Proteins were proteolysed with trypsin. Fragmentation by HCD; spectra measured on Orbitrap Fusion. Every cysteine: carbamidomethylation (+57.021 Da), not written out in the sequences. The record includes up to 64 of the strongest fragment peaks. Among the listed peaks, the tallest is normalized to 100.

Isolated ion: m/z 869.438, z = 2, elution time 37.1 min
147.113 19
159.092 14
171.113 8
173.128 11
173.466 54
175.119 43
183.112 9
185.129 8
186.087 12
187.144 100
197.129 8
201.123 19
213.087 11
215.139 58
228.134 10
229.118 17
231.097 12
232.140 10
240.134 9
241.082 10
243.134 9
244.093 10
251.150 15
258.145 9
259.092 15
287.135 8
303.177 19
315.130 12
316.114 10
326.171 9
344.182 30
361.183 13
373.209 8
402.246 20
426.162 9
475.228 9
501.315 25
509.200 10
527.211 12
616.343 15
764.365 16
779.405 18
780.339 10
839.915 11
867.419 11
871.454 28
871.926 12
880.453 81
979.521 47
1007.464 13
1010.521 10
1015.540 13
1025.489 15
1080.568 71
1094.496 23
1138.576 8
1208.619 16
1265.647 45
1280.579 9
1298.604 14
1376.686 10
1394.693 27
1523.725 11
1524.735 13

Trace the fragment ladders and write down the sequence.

A neutral mass of 1736.861 Da follows from the precursor at m/z 869.438 with charge 2+.

y ions, from the C-terminus, starting at water plus a proton (19.018):
y1 175.119: +156.101 = R
y2 303.177: +128.058 = Q
y3 402.246: +99.069 = V
y4 501.315: +99.069 = V
y5 616.343: +115.028 = D
y6 779.405: +163.062 = Y
y7 880.453: +101.048 = T
y8 979.521: +99.068 = V
y9 1080.568: +101.047 = T
y10 1208.619: +128.051 = Q
y11 1265.647: +57.028 = G
y12 1394.693: +129.046 = E
y13 1523.725: +129.032 = E
Gap from the last y ion to MH+: 214.14 = maybe L/I + T; order not shown

b ions, from the N-terminus, starting at a proton (1.007):
b2 215.139: +214.132 = maybe L/I + T; order not shown
b3 344.182: +129.043 = E

From these steps alone: [214.132 Da]EEGQTVTYDVVQR.

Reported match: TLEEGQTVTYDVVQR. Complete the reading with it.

- TL: calculated 214.132, observed 214.132
The peptide's calculated mass is 1736.858 Da.

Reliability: 99%
Ions assigned:
internal-TV-CO	173.128
y1	175.119
internal-TV-H2O	183.112
internal-GQ	186.087
a2	187.144
b2-H2O	197.129
internal-TV	201.123
b2	215.139
internal-VQ	228.134
internal-EE-CO	231.097
internal-EE-H2O	241.082
internal-LE	243.134
internal-EE	259.092
internal-GQT	287.135
y2	303.177
internal-EGQ	315.130
internal-EEG	316.114
b3-H2O	326.171
b3	344.182
y3	402.246
y4	501.315
y5	616.343
y6	779.405
y7	880.453
y8	979.521
y9	1080.568
y10	1208.619
y11	1265.647
y12-H2O	1376.686
y12	1394.693
y13	1523.725
y13 13C	1524.735